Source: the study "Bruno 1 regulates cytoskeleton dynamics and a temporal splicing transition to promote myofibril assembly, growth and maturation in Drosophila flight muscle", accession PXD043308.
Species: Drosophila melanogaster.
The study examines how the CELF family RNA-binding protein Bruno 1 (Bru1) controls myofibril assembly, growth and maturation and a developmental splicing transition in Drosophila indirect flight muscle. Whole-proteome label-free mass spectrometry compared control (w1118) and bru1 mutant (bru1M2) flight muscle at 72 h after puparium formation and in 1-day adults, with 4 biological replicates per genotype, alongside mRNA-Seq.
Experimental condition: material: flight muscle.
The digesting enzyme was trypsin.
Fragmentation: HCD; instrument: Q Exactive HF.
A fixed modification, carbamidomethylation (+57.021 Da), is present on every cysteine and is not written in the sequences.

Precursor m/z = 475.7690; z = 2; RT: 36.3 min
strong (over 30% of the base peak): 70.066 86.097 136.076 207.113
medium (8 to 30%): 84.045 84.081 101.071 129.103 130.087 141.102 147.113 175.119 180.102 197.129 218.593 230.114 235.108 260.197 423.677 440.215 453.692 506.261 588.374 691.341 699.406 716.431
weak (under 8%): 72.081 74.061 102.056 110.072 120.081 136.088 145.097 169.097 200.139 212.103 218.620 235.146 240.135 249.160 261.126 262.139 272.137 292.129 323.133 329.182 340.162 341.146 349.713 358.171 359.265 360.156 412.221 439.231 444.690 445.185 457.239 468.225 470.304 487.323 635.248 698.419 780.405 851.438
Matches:
1. AYQTQVLK, secure, 99%
Mods: none; Formula: C43H71N11O13; Monoisotopic mass: 949.5233 Da; Share of listed intensity explained: 64%; Measured neutral mass: 949.523 Da
Peak identities: immonium V (72.08); immonium T (74.06); immonium Q-NH3 (84.05); immonium K-NH3 (84.08); immonium L/I (86.10); immonium Q (101.07); y1-H2O (129.10); y1-NH3 (130.09); immonium Y (136.08); y1 (147.11); a2 (207.11); int(QT-H2O) (212.10); int(QT) (230.11); b2 (235.11); y2 (260.20); int(YQ) (292.13); int(TQV) (329.18); int(QTQ-H2O) (340.16); y6-H2O++ (349.71); int(QTQ) (358.17); y3 (359.27); int(QTQV) (457.24); y4 (487.32); y5 (588.37); b6 (691.34); y6-H2O (698.42); y6-NH3 (699.41); y6 (716.43)